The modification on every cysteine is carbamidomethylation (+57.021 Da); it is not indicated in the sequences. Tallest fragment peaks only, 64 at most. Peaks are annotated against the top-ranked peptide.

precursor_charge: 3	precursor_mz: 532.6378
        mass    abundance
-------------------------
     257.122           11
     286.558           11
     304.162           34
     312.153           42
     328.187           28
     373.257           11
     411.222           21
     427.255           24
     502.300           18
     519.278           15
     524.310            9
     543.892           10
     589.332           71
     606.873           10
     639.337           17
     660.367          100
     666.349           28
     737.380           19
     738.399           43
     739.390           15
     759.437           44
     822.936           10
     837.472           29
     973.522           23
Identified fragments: [(312.153, "PVD internal"), (328.187, "b3"), (373.257, "y3"), (411.222, "DVVP internal"), (427.255, "b4"), (502.300, "y4"), (524.310, "b5"), (589.332, "y5"), (660.367, "y6"), (738.399, "b7"), (759.437, "y7"), (837.472, "b8"), (973.522, "y9")]
Call: LDVVPVDVVASEVVR
Probability: 99%
Modified residues: none
Formula: C71H122N18O23
Calculated monoisotopic mass: 1594.8930 Da
Precursor error: -0.9 ppm
Backbone bonds with an ion: 10 of 14
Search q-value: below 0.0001
Taxon: Myxococcus xanthus
Precursor neutral mass: 1594.892 Da

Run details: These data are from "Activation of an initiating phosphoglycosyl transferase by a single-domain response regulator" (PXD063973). Sample: Myxococcus xanthus DK 1622. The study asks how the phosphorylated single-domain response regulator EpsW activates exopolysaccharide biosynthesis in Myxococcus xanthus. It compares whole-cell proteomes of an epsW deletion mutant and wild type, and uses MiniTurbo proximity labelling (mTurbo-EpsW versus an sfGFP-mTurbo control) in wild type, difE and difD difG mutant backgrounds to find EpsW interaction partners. The sample: strain: DK1622 background; material: cells. Protease used: trypsin. MS instrument: Orbitrap Exploris 480 | fragmentation: HCD.